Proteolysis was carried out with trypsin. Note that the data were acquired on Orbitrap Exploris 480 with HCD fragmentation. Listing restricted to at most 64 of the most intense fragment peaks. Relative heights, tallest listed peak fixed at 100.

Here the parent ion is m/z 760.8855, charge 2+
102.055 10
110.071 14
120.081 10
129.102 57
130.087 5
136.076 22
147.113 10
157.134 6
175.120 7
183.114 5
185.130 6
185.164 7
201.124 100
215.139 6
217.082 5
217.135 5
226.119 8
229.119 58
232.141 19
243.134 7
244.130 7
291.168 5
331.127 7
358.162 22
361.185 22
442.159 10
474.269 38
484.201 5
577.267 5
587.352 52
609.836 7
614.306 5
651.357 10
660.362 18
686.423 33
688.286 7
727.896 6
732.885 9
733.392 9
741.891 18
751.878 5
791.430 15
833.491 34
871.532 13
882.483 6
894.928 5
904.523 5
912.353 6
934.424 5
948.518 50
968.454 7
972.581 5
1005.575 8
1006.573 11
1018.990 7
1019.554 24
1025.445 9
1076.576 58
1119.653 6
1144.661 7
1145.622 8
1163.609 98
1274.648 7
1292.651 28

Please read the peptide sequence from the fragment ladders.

Precursor m/z 760.8855, charge 2+, neutral mass 1519.756 Da.

We read the y series from the C-terminus, starting from water plus a proton (19.018):
y1 175.120: +156.102 = R
y2 232.141: +57.021 = G
y3 361.185: +129.044 = E
y4 474.269: +113.084 = L/I
y5 587.352: +113.083 = L/I
y6 686.423: +99.071 = V
y7 833.491: +147.068 = F
y8 948.518: +115.027 = D
y9 1019.554: +71.036 = A
y10 1076.576: +57.022 = G
y11 1163.609: +87.033 = S
y12 1292.651: +129.042 = E
Beyond the last y ion, up to the whole peptide (MH+): 228.11 = a mass that would fit D + L/I, or E + V, or M + P

The b-ion series, read from the N-terminus, with a start of 1.007 (one proton):
b2 229.119: +228.112 = a mass that would fit D + L/I, or E + V, or M + P
b3 358.162: +129.043 = E
b? 688.286: +330.124 = residues left unassigned
b? 934.424: +246.138 = a mass that would fit F + V

From these steps alone: [228.112 Da]ESGADFVLLEGR. Leu and Ile weigh the same, so both are written L.

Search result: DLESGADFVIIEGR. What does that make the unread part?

228.112: DL, 228.111 by calculation
The peptide's calculated mass is 1519.752 Da.

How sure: very high, 99%
Annotated peaks:
201.124  a2
1163.609  y11
229.119  b2
1076.576  y10
587.352  y5
948.518  y8
474.269  y4
833.491  y7
686.423  y6
1292.651  y12
1019.554  y9
361.185  y3
358.162  b3
232.141  y2
102.055  immonium E
120.081  immonium F
331.127  SGAD internal
1274.648  y12-18
175.120  y1
243.134  LE internal
688.286  b7
215.139  LE-28 internal
934.424  b9
217.082  ES internal
751.878  parent-18^2
484.201  b5-18